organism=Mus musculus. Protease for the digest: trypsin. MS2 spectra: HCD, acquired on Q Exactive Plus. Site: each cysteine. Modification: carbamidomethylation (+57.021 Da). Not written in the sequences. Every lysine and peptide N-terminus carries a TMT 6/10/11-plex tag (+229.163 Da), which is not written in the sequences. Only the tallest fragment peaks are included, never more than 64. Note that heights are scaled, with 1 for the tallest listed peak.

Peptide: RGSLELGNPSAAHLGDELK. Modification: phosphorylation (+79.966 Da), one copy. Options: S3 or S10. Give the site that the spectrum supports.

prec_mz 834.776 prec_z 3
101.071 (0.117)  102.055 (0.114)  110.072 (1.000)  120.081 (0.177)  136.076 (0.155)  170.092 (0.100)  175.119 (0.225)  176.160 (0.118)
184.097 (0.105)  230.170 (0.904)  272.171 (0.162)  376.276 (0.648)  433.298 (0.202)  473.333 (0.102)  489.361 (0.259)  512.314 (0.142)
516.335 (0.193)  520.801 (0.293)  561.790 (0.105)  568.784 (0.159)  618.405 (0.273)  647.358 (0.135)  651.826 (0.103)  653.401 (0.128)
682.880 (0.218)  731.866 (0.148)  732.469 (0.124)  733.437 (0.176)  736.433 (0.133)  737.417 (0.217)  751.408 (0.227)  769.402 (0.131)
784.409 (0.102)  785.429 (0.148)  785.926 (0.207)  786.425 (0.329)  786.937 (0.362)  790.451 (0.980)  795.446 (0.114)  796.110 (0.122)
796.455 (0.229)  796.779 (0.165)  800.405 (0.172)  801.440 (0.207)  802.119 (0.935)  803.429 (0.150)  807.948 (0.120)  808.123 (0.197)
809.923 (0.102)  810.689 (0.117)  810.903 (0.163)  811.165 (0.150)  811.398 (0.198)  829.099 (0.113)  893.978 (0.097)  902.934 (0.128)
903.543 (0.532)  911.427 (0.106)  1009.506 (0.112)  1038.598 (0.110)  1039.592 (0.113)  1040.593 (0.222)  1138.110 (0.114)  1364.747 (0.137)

The ions b_8²⁺ at 568.784 and y_13²⁺ at 769.402 fit S3 and not S10. RGS(ph)LELGNPSAAHLGDELK, modified at S3.

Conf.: 95%
What each peak is: y_1 376.276; y_2 489.361; y_3 618.405; y_4 733.437; y_5 790.451; y_6 903.543; y_7 1040.593; y_7²⁺ 520.801; y_13²⁺ 769.402; b_8²⁺ 568.784; b_12²⁺ 731.866; b_13²⁺ 800.405; b_3-H3PO4 512.314; b_8-H3PO4 1038.598; b_10-H2O²⁺ 651.826; b_11-H3PO4²⁺ 647.358; b_12-H3PO4 1364.747; b_12-H3PO4²⁺ 682.880; b_13-H3PO4²⁺ 751.408; b_14-H3PO4²⁺ 807.948; b_16-H3PO4²⁺ 893.978; parent-H3PO4³⁺ 802.119; parent-NH3³⁺ 829.099; immonium E 102.055; immonium H 110.072; tag ion 230.170; b_8-H3PO4 iso1 1039.592